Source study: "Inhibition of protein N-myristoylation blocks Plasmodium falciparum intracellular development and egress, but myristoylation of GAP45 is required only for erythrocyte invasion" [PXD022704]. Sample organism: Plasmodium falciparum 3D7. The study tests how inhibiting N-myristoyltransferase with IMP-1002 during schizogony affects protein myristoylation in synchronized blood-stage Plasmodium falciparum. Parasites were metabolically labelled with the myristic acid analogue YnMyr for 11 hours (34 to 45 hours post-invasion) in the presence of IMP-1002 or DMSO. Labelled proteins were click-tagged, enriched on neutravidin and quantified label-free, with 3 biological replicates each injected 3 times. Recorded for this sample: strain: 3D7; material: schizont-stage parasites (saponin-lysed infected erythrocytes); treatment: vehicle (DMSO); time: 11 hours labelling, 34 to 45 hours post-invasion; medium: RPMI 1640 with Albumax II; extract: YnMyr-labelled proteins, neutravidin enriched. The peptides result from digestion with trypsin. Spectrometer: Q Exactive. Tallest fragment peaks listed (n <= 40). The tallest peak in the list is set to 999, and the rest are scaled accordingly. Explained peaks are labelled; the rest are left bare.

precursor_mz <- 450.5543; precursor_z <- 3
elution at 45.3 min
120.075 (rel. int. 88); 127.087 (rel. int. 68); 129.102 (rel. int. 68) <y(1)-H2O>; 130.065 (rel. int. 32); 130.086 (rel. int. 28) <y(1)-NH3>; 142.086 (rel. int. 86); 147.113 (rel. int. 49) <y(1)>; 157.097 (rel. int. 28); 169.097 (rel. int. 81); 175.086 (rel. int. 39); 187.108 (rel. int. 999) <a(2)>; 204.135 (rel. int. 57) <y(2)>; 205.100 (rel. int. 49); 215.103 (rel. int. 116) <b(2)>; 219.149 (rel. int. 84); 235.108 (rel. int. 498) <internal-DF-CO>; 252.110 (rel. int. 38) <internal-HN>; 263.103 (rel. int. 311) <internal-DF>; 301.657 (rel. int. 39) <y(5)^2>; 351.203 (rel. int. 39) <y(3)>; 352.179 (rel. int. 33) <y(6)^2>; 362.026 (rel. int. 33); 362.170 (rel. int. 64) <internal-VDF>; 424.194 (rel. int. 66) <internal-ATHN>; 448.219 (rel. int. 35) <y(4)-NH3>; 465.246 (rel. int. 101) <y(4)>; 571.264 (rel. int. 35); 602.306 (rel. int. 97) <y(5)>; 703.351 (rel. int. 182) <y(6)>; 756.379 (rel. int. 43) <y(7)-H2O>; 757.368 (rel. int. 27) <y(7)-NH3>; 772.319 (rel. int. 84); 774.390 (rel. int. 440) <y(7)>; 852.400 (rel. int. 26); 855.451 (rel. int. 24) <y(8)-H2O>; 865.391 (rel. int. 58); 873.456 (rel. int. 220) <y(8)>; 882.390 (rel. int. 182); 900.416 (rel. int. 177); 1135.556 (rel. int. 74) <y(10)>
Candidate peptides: {"DVDFVATHNFGK": "almost certain, 99%"}
PTMs: none | Monoisotopic mass: 1348.6412 Da | Share of listed intensity explained: 76% | Bond coverage: 9 of 11 | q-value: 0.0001 | Source protein: Sortilin (PF3D7_1451800, Q8IKV8) | Organism: Plasmodium falciparum | Measured neutral mass: 1348.641 Da